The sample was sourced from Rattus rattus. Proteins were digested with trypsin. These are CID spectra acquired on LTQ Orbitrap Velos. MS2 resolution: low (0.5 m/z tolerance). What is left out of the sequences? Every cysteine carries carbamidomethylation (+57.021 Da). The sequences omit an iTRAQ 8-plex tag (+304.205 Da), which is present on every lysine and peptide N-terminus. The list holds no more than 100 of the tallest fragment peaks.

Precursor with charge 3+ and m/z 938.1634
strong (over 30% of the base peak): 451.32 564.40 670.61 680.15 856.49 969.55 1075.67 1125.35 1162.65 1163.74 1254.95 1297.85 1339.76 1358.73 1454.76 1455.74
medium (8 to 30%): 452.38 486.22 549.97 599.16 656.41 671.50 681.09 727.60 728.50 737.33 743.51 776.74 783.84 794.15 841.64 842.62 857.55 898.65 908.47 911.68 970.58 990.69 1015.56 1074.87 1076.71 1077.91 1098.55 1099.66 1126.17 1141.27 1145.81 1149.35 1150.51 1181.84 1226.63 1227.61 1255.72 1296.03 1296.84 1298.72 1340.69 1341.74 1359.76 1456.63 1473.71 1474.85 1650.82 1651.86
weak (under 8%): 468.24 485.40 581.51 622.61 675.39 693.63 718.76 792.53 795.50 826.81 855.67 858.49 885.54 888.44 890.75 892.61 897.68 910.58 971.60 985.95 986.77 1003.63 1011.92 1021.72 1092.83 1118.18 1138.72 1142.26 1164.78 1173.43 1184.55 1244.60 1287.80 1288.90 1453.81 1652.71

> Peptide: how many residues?
19 residues long.

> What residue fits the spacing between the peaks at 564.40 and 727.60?
The separation is 163.20, consistent with tyrosine (Y) at residue mass 163.06.

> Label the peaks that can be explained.
y1 at 451.32 | y2 at 564.40 | y3 at 727.60 | y4 at 841.64 | y6 at 1075.67 | y7 at 1162.65 | y9 at 1358.73 | y9^2 at 680.15 | y10 at 1473.71 | y10^2 at 737.33 | y11^2 at 794.15 | b3 at 656.41 | b4 at 743.51 | b5 at 856.49 | b6 at 969.55 | b7 at 1098.55 | b7^2 at 549.97 | b8 at 1226.63 | b9 at 1339.76 | b9^2 at 670.61 | b10 at 1454.76 | b11^2 at 776.74 | b12 at 1650.82 | b15^2 at 986.77 | b17^2 at 1125.35 | b18^2 at 1181.84 | y5-18 at 910.58 | y3 iso1 at 728.50 | y4 iso1 at 842.62 | b5 iso1 at 857.55 | b6 iso1 at 970.58 | y6 iso1 at 1076.71 | b7 iso1 at 1099.66 | y7 iso1 at 1163.74 | b8 iso1 at 1227.61 | b9 iso1 at 1340.69 | y9 iso1 at 1359.76 | b10 iso1 at 1455.74 | y10 iso1 at 1474.85 | b12 iso1 at 1651.86

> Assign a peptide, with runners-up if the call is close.
M[Oxidation]GM[Oxidation]SIIEQLDPVSFSNYLK
Est. probability: 0.99